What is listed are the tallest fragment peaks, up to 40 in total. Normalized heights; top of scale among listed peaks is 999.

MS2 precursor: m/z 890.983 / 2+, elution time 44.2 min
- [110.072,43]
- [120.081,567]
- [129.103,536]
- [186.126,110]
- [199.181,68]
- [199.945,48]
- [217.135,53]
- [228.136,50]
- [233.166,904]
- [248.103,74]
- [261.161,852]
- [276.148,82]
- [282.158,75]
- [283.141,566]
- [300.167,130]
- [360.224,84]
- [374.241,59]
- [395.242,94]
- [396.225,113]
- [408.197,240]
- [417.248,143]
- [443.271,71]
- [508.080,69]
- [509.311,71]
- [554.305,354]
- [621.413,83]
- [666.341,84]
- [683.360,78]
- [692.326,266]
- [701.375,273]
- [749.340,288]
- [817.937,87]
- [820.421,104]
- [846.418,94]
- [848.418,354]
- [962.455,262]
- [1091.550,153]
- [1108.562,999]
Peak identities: 360.224 -> y3 +VNK, 417.248 -> y4 +G, 554.305 -> y5 +H, 701.375 -> y6 +F, 1108.562 -> y9 +PFY, 261.161 -> b2 +FL, 374.241 -> b3 +I, 817.937 -> b14++, 129.103 -> y1-H2O, 233.166 -> a2, 186.126 -> GK internal, 228.136 -> IN internal, 300.167 -> NGK internal, 408.197 -> HGVN internal, 692.326 -> PFYFH internal, 749.340 -> PFYFHG internal, 110.072 -> imm. H, 120.081 -> imm. F
Peptide call: FLINGKPFYFHGVNK
Confidence: 98%
Other candidates: -
Modified residues: none; Molecular formula: C88H125N21O19; Calculated monoisotopic mass: 1779.9461 Da; Intensity explained: 70%; Backbone bonds with an ion: 8 of 14; From protein: Beta-glucuronidase (GUSB, P08236); Location: 336-350; Organism: Homo sapiens; Measured neutral mass: 1779.951 Da; Residues whose order the peaks leave open: F1-L2, N4-K6, P7-Y9, V13-N14

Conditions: The sample derives from Homo sapiens. The fragmentation method was HCD.